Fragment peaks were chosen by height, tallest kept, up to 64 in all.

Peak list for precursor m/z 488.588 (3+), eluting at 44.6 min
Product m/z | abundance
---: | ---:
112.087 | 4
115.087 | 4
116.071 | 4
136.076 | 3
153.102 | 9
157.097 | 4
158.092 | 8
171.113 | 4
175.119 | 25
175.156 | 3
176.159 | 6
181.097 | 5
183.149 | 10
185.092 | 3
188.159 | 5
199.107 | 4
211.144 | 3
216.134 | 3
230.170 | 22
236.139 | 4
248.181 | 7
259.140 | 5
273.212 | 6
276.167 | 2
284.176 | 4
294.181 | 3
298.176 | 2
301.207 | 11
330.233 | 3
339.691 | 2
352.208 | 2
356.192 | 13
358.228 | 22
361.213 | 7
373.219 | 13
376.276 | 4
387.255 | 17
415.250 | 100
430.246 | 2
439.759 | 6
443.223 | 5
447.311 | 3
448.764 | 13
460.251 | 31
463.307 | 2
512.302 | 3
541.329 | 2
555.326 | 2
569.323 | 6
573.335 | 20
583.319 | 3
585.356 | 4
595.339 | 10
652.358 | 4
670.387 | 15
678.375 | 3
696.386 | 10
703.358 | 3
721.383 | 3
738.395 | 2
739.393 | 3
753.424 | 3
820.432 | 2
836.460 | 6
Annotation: y1 (175.119) | y2 (276.167) | y3 (373.219) | y4 (460.251) | y5 (573.335) | y6 (670.387) | b1 (301.207) | b2 (358.228) | b3 (415.250) | b4 (512.302) | y1-NH3 (158.092) | y2-NH3 (259.140) | y3-NH3 (356.192) | y4-NH3 (443.223) | y5-H2O (555.326) | y7-H3PO4 (753.424) | b5-H2O (595.339) | b6-H3PO4 (696.386) | a1 (273.212) | a2 (330.233) | a3 (387.255) | internal SP-CO (157.097) | internal PT-CO (171.113) | internal PT-H2O (181.097) | internal PL-CO (183.149) | internal SP (185.092) | internal PT (199.107) | internal PL (211.144) | internal PLS (298.176) | R-NH3 immonium (112.087) | tag ion (230.170)
Likeliest peptide: (tmt)-AGGPTT(ph)PLSPTR
Posterior probability: 70%
Other possibilities: (tmt)-AGGPT(ph)TPLSPTR - 25%
Measured neutral mass: 1462.742 Da

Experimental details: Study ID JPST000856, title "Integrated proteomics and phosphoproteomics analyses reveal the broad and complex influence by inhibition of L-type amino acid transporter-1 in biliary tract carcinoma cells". Source organism: Homo sapiens. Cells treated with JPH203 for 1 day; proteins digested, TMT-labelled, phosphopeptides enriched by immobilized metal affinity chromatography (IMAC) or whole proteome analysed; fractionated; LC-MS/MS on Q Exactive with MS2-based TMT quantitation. Sample details: strain: KKU-100; material: biliary tract cancer cells; extract: IMAC phosphopeptide enrichment. For digestion, trypsin was used. Acquisition was done on Q Exactive.